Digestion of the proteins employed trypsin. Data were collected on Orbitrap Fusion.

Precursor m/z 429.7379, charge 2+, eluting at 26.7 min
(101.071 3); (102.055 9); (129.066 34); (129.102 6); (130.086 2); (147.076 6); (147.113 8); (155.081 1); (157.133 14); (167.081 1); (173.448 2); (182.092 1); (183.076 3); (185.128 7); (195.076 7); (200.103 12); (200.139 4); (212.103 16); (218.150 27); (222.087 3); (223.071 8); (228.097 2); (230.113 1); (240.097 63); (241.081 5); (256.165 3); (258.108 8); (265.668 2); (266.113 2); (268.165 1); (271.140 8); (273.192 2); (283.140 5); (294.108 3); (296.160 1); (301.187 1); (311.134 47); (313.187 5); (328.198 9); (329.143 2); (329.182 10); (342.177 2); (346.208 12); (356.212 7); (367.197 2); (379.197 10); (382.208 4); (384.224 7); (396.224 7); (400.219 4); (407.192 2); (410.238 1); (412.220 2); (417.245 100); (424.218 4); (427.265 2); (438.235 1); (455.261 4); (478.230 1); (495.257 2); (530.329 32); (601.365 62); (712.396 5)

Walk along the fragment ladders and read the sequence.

The precursor's neutral mass is 857.461 Da, given m/z 429.7379 and charge 2+.

y fragments, read from the C-terminus, starting with one water and one proton (19.018):
y1 147.113: +128.095 = K
y2 218.150: +71.037 = A
y3 346.208: +128.058 = Q
y4 417.245: +71.037 = A
y5 530.329: +113.084 = L/I
y6 601.365: +71.036 = A
The last y ion falls 257.10 short of MH+, which corresponds to a gap (could be A + W, or E + Q, in either order)

b series | from N-terminus | start H+ (1.007):
b2 258.108: +257.101 = a gap (could be A + W, or E + Q, in either order)
b3 329.143: +71.035 = A

Putting the steps together: [257.101]ALAQAK. This is not a full sequence. L stands for leucine or isoleucine, which have the same mass.

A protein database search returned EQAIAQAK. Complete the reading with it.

The gap of 257.101 is EQ, calculated 257.101.
Its calculated mass is 857.461 Da, and the precursor gives 857.461.

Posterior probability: 99%
Assignments: [(101.071, "Q immonium"), (102.055, "a_1"), (129.102, "y_1-18"), (130.086, "y_1-17"), (147.113, "y_1"), (157.133, "internal AI-28"), (185.128, "internal AI"), (200.103, "internal QA"), (200.139, "y_2-18"), (218.150, "y_2"), (230.113, "a_2"), (240.097, "b_2-18"), (241.081, "b_2-17"), (256.165, "internal AIA"), (258.108, "b_2"), (265.668, "y_5^2+"), (271.140, "internal AQA"), (301.187, "y_6^2+"), (311.134, "b_3-18"), (313.187, "internal QAI"), (328.198, "y_3-18"), (329.143, "b_3"), (329.182, "y_3-17"), (346.208, "y_3"), (384.224, "internal QAIA"), (400.219, "y_4-17"), (417.245, "y_4"), (424.218, "b_4-18"), (495.257, "b_5-18"), (530.329, "y_5"), (601.365, "y_6"), (712.396, "y_7-17")]